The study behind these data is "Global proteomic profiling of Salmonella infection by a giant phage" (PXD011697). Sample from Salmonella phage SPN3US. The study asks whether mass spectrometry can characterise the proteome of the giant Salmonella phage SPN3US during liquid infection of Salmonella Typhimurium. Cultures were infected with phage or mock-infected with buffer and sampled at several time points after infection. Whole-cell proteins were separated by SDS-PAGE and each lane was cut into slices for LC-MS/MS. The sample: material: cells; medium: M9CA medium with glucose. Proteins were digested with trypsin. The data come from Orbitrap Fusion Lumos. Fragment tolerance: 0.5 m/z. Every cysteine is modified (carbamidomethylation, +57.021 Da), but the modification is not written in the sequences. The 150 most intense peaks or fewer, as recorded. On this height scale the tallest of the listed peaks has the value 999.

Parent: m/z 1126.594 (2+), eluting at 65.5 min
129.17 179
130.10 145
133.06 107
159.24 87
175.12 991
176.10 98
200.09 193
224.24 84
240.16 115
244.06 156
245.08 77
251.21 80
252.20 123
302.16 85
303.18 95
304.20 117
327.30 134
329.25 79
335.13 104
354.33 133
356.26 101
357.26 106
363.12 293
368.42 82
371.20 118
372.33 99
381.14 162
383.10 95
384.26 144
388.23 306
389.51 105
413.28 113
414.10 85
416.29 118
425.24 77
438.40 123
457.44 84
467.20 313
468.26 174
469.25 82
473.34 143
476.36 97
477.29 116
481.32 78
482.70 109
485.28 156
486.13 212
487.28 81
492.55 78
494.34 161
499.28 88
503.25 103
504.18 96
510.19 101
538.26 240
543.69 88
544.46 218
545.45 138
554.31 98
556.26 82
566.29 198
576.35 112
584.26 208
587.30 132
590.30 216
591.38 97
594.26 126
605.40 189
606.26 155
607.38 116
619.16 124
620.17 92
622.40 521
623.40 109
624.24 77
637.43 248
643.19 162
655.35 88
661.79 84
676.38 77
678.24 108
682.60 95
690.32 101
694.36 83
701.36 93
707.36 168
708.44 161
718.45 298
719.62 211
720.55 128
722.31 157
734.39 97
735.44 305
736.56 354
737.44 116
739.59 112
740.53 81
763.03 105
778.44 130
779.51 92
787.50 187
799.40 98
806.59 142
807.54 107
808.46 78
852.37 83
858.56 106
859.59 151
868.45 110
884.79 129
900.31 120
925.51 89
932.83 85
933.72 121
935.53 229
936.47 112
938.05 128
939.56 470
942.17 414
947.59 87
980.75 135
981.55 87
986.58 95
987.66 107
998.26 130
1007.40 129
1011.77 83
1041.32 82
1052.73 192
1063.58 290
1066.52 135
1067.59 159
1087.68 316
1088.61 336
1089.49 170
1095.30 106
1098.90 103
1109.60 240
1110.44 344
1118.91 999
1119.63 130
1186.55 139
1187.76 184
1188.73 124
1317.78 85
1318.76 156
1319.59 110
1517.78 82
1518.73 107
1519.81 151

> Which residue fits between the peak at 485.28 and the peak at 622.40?
They sit 137.12 apart, and that matches histidine (H) (residue mass 137.06).

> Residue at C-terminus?
R, arginine.

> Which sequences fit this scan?
KLENHLAEMVTQANEQLKR
Estimated confidence: 0.99
Close rivals: none close

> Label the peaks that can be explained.
175.12 y1, 303.18 y2, 416.29 y3, 787.50 y6, 858.56 y7, 986.58 y8, 1087.68 y9, 1317.78 y11, 1517.78 y13, 371.20 b3, 485.28 b4, 622.40 b5, 735.44 b6, 806.59 b7, 935.53 b8, 1066.52 b9, 224.24 b2-H2O, 354.33 b3-NH3, 467.20 b4-H2O, 605.40 b5-NH3, 718.45 b6-NH3, 544.46 y4 or y9^2, 623.40 b5 M+1, 936.47 b8 M+1

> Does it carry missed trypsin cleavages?
It contains 2, located after K1 and K18.